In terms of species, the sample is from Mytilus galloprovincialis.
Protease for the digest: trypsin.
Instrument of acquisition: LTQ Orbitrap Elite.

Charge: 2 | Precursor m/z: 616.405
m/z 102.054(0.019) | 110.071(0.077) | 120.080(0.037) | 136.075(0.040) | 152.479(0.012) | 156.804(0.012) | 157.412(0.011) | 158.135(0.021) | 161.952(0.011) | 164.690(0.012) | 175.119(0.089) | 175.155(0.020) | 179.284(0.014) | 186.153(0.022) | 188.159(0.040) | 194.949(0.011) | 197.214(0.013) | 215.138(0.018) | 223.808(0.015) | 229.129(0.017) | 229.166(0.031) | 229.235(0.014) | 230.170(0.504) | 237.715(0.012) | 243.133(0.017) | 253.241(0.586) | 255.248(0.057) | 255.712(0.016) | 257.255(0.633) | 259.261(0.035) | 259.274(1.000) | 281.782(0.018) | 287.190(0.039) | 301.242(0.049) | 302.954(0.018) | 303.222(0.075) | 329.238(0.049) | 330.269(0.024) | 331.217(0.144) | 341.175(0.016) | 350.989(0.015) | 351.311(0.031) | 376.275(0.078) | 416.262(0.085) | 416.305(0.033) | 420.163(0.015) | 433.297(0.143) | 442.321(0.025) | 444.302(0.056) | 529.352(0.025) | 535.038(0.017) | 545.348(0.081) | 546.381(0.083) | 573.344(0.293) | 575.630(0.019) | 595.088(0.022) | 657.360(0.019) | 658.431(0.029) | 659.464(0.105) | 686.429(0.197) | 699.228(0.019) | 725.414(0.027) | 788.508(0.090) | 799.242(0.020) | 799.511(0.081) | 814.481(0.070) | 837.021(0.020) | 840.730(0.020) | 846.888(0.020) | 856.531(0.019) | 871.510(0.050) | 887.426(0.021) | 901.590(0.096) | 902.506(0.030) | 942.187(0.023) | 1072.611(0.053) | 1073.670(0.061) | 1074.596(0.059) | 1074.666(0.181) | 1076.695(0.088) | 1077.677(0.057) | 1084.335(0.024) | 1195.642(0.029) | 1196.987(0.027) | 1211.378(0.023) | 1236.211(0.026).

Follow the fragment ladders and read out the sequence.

The precursor sits at m/z 616.405 with charge 2+, so the neutral mass is 1230.795 Da.

The y ions, taken from the C-terminus, build up from water plus a proton (19.018):
y1 376.275: +357.257 = K(+229.16)
y2 433.297: +57.022 = G
y3 546.381: +113.084 = L/I
y4 659.464: +113.083 = L/I
y5 788.508: +129.044 = E
y6 901.590: +113.082 = L/I
Step from the final y ion to the whole peptide (MH+): 330.21 = T with the terminal +229.16

b-ion series, N-terminus onward, starting at 1.007 (a proton):
b1 331.217: +330.210 = T with the terminal +229.16
b2 444.302: +113.085 = L/I
b3 573.344: +129.042 = E
b4 686.429: +113.085 = L/I
b5 799.511: +113.082 = L/I
b6 856.531: +57.020 = G
Gap from the last b ion to MH+ - H2O: 357.26 = K(+229.16)

The matched sequence, [TMT6plex]-TIELIGK[TMT6plex], has a theoretical mass of 1230.795 Da. The steps do not tell L from I, so the letters chosen there are not shown by the ladders.

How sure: highly likely, 95%
Assigned peaks:
376.275  y1
433.297  y2
546.381  y3
659.464  y4
788.508  y5
901.590  y6
331.217  b1
444.302  b2
573.344  b3
686.429  b4
799.511  b5
856.531  b6
529.352  y3-NH3
303.222  a1
416.305  a2
545.348  a3
658.431  a4
102.054  imm E
230.170  cleaved tag